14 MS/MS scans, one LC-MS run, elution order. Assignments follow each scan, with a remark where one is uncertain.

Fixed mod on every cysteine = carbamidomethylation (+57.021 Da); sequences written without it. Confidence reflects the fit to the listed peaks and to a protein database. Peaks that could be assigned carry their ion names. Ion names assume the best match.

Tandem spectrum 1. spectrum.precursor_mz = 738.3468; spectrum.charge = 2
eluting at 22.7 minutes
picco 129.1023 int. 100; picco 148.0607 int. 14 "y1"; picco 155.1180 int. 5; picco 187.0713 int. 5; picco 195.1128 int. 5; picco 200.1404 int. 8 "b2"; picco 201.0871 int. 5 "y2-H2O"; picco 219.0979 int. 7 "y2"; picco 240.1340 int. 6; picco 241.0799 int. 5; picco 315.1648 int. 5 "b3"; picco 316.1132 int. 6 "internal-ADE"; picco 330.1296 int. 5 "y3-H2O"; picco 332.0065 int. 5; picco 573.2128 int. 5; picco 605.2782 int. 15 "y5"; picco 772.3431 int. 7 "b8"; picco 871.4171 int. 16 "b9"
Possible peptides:
* KADAADEAVKEEAE: high
Monoisotopic mass: 1474.6787 Da; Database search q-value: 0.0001; Neutral mass: 1474.679 Da

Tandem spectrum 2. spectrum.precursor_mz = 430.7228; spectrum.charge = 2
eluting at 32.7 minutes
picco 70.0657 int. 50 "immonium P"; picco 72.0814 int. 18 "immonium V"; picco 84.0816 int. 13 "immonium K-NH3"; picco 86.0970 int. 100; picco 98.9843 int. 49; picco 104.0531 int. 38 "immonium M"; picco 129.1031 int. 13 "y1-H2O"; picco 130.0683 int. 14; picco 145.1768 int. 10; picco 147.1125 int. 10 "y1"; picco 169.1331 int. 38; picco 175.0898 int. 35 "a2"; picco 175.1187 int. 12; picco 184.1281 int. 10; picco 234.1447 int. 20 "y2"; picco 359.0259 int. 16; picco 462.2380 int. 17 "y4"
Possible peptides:
* MAPVPMSK: high
Monoisotopic mass: 859.4296 Da; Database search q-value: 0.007; Neutral mass: 859.431 Da

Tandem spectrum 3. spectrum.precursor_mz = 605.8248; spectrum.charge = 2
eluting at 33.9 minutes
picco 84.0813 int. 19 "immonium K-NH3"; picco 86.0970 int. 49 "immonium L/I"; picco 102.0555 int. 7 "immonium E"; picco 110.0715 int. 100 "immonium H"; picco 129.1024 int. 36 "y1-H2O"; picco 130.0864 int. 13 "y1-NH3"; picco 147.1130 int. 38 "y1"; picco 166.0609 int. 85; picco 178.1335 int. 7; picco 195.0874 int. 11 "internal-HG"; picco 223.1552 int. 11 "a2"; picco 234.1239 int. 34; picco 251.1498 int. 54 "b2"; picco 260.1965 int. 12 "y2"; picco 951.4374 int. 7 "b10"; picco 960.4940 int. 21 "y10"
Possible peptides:
* IHGSALGADELK: high
Monoisotopic mass: 1209.6354 Da; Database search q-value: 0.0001; Neutral mass: 1209.635 Da

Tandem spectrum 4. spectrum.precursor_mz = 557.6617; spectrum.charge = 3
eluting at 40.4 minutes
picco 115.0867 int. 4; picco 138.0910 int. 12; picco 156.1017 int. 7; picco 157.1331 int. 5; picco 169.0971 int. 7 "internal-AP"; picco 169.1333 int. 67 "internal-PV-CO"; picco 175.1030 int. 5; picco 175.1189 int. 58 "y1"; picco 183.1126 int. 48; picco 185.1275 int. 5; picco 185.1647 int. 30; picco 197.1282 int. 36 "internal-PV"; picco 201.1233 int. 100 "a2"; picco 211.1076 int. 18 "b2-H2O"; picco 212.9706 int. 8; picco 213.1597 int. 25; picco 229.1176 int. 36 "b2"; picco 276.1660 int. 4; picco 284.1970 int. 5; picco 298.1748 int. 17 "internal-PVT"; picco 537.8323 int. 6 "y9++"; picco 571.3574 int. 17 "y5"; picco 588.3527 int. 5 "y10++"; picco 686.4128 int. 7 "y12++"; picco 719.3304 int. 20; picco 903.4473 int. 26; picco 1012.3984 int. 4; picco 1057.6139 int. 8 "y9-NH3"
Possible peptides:
* EVAPVTPLHRPTVVR: high
Monoisotopic mass: 1669.9628 Da; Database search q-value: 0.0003; Neutral mass: 1669.963 Da

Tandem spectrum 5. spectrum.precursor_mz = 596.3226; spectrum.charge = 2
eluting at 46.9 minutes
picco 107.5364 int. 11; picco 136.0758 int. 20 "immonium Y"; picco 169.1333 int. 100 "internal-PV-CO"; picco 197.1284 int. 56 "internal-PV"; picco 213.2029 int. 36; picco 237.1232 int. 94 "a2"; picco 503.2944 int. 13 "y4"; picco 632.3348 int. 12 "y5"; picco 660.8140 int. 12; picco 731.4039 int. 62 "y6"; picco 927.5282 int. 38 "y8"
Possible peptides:
* TYPVVETVQR: high
Monoisotopic mass: 1190.6295 Da; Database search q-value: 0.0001; Neutral mass: 1190.631 Da

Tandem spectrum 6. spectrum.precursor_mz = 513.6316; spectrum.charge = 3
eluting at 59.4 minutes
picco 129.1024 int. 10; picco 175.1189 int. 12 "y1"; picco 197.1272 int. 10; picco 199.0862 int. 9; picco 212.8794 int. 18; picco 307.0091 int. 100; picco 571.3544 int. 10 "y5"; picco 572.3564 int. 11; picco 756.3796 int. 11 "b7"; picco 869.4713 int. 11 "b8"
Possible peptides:
* GRPNAPYLVPVTVR: high
Monoisotopic mass: 1537.8729 Da; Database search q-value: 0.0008; Neutral mass: 1537.873 Da

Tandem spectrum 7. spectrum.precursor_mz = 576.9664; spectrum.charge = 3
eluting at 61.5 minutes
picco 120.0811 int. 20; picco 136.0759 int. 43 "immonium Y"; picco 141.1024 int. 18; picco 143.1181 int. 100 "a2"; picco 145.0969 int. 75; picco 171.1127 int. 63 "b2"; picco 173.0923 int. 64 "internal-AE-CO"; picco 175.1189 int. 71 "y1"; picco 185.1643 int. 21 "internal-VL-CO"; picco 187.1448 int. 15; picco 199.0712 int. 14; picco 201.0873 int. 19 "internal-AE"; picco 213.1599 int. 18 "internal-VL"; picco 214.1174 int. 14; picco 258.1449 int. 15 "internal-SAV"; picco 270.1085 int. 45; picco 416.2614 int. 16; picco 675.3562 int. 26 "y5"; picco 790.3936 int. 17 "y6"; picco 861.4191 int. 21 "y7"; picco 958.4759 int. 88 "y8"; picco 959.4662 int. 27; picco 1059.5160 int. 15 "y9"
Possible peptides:
* VAESAVLTPADVTHYR: high
Monoisotopic mass: 1727.8842 Da; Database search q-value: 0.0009; Neutral mass: 1727.877 Da

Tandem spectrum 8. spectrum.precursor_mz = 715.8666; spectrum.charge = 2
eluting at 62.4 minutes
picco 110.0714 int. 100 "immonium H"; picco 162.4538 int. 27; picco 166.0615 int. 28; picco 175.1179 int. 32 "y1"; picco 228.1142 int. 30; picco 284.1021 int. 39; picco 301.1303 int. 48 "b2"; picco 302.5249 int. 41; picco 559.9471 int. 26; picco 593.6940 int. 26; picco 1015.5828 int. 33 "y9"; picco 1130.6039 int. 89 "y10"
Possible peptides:
* YHDVSAIVELER: high
Monoisotopic mass: 1429.7201 Da; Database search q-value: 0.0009; Neutral mass: 1429.719 Da

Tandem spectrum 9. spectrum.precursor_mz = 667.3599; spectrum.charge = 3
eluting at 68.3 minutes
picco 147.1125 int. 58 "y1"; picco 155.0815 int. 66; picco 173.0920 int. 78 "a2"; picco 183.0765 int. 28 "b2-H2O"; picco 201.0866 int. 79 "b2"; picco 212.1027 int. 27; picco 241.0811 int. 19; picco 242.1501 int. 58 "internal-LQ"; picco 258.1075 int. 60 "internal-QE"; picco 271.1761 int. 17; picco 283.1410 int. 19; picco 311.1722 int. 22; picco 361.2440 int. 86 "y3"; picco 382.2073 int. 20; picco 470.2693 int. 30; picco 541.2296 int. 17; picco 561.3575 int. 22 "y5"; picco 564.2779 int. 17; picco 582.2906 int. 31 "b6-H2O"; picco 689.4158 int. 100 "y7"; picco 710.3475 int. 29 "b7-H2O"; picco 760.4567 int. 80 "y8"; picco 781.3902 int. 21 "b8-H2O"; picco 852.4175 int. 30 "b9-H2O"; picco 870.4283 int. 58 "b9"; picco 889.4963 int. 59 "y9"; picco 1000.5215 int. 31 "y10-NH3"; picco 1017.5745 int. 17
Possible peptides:
* EAAEKAQAALQEAGATVTLK: high
Monoisotopic mass: 1999.0586 Da; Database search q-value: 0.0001; Neutral mass: 1999.058 Da

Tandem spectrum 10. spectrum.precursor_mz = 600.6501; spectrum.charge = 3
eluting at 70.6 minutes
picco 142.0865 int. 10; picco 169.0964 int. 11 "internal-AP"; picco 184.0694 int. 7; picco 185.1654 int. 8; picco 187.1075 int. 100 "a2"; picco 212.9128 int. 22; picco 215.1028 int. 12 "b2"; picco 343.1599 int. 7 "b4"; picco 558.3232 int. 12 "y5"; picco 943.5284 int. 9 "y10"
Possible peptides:
* DVGAVICAAGSGLAPADKK: low
Neutral mass: 1798.928 Da

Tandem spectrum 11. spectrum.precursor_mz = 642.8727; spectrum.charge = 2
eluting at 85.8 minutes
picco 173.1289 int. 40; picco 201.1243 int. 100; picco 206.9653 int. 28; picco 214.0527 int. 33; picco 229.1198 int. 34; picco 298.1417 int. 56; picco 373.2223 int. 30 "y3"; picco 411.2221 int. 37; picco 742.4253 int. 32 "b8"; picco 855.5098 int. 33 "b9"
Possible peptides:
* GAVTRGSLLGPTR: high
* DLSLLVAAQPTR at M+1: very low
More than one peptide fits the precursor and some of the fragments.
Monoisotopic mass: 1283.7310 Da; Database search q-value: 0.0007; Protein: DNA polymerase IV (dinB, A0A147F6F5); Neutral mass: 1283.731 Da

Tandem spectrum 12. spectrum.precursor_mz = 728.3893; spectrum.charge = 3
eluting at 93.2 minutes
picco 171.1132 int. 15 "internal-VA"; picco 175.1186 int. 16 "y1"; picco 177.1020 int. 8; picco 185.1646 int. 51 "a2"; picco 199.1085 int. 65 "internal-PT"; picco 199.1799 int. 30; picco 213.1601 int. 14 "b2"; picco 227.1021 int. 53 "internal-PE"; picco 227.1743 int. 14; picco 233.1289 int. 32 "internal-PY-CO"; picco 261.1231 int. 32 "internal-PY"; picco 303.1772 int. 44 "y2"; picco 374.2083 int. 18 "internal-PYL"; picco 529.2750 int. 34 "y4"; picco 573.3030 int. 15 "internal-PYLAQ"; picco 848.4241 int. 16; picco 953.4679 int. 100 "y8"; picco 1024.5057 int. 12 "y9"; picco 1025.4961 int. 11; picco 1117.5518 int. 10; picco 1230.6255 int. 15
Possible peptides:
* IVPYLAQAGFVAPEPTPEQR: high
Monoisotopic mass: 2182.1423 Da; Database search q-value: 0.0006; Neutral mass: 2182.146 Da

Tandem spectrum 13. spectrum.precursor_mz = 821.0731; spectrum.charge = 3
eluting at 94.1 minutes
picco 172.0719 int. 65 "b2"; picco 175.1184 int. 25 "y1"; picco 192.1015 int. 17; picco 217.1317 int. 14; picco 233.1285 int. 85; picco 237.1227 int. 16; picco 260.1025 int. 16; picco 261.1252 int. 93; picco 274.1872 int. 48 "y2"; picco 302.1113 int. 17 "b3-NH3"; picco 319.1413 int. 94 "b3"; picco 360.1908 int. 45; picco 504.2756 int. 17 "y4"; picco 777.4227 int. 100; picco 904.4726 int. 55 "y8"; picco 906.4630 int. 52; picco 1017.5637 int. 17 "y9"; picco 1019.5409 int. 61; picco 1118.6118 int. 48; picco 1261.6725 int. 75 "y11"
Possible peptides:
* NGFALDGASHTEPFLGETLTEVR: high
Monoisotopic mass: 2460.1921 Da; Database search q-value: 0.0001; Neutral mass: 2460.197 Da

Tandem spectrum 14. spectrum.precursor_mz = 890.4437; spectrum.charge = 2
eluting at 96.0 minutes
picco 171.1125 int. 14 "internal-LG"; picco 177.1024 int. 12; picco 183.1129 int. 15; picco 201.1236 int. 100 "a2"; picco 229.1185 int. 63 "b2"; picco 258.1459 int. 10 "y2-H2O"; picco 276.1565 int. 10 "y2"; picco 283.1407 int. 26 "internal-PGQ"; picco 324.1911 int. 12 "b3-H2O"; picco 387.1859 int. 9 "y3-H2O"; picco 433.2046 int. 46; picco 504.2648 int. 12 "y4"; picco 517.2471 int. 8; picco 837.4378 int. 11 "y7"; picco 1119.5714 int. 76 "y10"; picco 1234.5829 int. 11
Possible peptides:
* EVLGFDPGQSFVVEEK: high
Monoisotopic mass: 1778.8727 Da; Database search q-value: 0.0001; Neutral mass: 1778.873 Da

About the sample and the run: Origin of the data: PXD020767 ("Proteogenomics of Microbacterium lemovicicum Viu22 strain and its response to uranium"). The biological material was derived from Microbacterium sp. LEw-1055. Sample details: strain: Viu22. Proteolysis: trypsin. Analysis was carried out on Q Exactive HF.